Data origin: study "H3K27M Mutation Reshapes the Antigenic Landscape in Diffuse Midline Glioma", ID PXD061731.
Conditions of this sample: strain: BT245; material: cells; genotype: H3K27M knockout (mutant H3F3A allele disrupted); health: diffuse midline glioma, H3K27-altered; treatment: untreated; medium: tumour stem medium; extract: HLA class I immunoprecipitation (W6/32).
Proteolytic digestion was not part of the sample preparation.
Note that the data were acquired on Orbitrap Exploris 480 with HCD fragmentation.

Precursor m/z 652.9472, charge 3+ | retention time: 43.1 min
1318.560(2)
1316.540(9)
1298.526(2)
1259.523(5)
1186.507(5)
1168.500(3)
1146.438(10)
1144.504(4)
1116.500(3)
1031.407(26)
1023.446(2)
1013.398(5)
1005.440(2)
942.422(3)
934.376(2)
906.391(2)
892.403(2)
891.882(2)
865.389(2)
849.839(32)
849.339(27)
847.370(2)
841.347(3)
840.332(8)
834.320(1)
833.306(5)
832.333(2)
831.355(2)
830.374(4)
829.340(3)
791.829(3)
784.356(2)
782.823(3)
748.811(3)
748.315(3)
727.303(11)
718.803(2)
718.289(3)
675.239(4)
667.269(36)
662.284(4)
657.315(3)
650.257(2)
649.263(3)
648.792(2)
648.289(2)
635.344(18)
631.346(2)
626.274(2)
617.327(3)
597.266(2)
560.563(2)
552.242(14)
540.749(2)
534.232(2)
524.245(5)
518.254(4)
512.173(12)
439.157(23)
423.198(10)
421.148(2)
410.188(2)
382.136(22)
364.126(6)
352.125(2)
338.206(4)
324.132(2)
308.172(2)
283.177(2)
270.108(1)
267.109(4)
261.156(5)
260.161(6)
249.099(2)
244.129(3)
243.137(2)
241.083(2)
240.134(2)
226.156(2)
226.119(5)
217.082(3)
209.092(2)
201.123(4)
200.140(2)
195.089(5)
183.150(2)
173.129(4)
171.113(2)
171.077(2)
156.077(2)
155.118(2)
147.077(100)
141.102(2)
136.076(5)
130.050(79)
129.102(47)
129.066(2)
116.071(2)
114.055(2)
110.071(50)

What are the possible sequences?
DEHGIDPTGTYHGDSDLQ
Probability correct: 99%

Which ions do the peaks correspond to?
147.08 (y1); 260.16 (y2); 382.14 (b3); 439.16 (b4); 552.24 (b5); 667.27 (b6); 1023.45 (b10); 1186.51 (b11); 662.28 (b12²⁺); 748.32 (b14²⁺); 791.83 (b15²⁺); 849.34 (b16²⁺); 129.07 (y1-H2O); 130.05 (y1-NH3); 243.14 (y2-NH3); 364.13 (b3-H2O); 421.15 (b4-H2O); 534.23 (b5-H2O); 649.26 (b6-H2O); 1005.44 (b10-H2O); 1168.50 (b11-H2O); 782.82 (b15-H2O²⁺); 840.33 (b16-H2O²⁺); 217.08 (a2); 524.25 (a5); 171.11 (int(GI)); 195.09 (int(HG)); 249.10 (int(EH-H2O)); 267.11 (int(EH)); 308.17 (int(HGI)); 324.13 (int(EHG)); 423.20 (int(HGID)); 110.07 (Imm-H); 136.08 (Imm-Y); 748.81 (b14²⁺ 13C); 849.84 (b16²⁺ 13C)

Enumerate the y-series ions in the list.
y1 and y2.